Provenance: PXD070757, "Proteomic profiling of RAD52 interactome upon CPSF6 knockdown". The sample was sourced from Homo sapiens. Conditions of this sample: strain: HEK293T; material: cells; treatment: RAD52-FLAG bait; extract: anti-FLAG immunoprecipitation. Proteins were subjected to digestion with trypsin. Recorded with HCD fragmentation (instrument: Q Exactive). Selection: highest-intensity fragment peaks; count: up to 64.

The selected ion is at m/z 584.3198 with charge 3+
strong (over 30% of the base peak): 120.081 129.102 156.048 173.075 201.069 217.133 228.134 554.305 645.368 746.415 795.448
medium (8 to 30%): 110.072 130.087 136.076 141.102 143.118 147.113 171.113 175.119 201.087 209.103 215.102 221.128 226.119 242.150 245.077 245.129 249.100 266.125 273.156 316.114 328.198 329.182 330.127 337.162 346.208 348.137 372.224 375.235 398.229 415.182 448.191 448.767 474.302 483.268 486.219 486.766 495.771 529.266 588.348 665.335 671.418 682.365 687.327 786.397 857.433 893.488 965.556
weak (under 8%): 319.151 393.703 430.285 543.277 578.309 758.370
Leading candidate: (cam)-SKVDEAVAVLQAHQAK
Probability: 45%
Other possibilities: SK(cam)VDEAVAVLQAHQAK 25%
Measured neutral mass: 1749.938 Da
Annotation (best match): y1-H2O at 129.102, y7 at 795.448, y5 at 554.305, int DEA at 316.114, int QAH at 337.162, Imm-H at 110.072, y4 at 483.268, int VDEA at 415.182, b6 at 687.327, b2 at 273.156, y6-NH3 at 665.335, y6 at 682.365, y3-NH3 at 329.182, y1 at 147.113, y1-NH3 at 130.087, b8 at 857.433, y9 at 965.556, y3-H2O at 328.198, int AVA at 242.150, y3 at 346.208, b3 at 372.224, y7 2+ at 398.229, b7 at 786.397, b7 2+ at 393.703, p-H2O 3+ at 578.309